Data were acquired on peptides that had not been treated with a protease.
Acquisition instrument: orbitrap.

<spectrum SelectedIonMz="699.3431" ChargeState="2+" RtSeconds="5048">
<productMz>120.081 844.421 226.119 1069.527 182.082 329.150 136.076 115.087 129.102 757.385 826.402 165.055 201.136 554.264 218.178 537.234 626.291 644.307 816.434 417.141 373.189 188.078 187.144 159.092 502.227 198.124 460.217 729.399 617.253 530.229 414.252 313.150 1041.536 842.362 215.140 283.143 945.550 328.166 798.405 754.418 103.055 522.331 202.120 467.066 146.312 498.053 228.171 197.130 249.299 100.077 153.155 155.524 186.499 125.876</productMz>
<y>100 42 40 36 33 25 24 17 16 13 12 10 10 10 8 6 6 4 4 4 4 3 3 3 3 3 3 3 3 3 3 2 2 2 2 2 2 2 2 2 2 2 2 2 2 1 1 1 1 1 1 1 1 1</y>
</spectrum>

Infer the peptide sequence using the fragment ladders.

At charge 2+, a precursor m/z of 699.3431 gives a neutral mass of 1396.672 Da.

y series, read from the C-terminus, starting from water plus a proton (19.018):
y1 182.082: +163.064 = Y
y2 329.150: +147.068 = F
y4 554.264: +225.114 = a gap consistent with P + Q
The whole peptide (MH+) lies 843.41 above the last y ion, matching an unassigned stretch

Reading from the N-terminal end, the b series starts at a proton (1.007):
b2 228.171: +227.164 = a gap consistent with K + V
b3 414.252: +186.081 = W
b5 644.307: +230.055 = maybe D + D
b6 757.385: +113.078 = L/I
b7 844.421: +87.036 = S
b9 1069.527: +225.106 = a gap consistent with P + Q
Mass difference, last b ion to MH+ minus H2O: 310.14 = a gap consistent with F + Y

These steps get as far as <227.164>W<230.055>LS<225.106>FY, leaving the gaps open. Mass does not tell L from I, so L stands for either.

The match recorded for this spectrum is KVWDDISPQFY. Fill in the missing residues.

KV accounts for the 227.164 gap (calc. 227.163).
DD accounts for the 230.055 gap (calc. 230.054).
PQ accounts for the 225.106 gap (calc. 225.111).
Total: 1396.666 Da calculated, 1396.672 Da from the precursor.

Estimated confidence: 99%
Annotated peaks: {"182.082": "y1", "329.150": "y2", "554.264": "y4", "228.171": "b2", "414.252": "b3", "644.307": "b5", "757.385": "b6", "844.421": "b7", "1069.527": "b9", "537.234": "y4-NH3", "626.291": "b5-H2O", "826.402": "b7-H2O", "729.399": "a6", "1041.536": "a9", "198.124": "int. PQ-CO", "226.119": "int. PQ", "313.150": "int. SPQ", "373.189": "int. PQF", "417.141": "int. WDD", "530.229": "int. WDDI", "120.081": "F immonium", "136.076": "Y immonium", "159.092": "W immonium"}